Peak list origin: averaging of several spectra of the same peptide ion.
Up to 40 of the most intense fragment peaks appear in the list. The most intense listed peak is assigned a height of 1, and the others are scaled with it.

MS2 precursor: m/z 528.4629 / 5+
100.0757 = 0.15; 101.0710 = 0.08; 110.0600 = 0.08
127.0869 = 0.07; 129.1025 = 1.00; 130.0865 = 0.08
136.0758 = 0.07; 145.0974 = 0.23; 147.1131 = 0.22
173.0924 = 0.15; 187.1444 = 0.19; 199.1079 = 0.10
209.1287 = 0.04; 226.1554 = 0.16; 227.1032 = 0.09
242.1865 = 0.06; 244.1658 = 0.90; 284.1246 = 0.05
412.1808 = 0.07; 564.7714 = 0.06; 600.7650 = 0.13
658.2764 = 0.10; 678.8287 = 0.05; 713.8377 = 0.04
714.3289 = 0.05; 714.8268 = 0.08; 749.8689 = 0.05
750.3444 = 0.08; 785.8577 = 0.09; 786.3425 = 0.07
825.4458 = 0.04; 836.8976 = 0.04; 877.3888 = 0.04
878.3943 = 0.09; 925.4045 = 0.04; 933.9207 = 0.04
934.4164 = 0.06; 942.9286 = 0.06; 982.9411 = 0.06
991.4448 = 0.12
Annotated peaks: 127.0869 (a2+), 129.1025 (y1-H2O+), 130.0865 (y1-NH3+), 147.1131 (y1+), 226.1554 (y2-H2O+), 244.1658 (y2+), 678.8287 (b16++), 991.4448 (b12-NH3+)
Possible identities:
  PGSSGAPGKDGPPGPPGSNGAPGSPGISGPK (toss-up)

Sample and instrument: organism=Escherichia coli. Peptides were fragmented with HCD.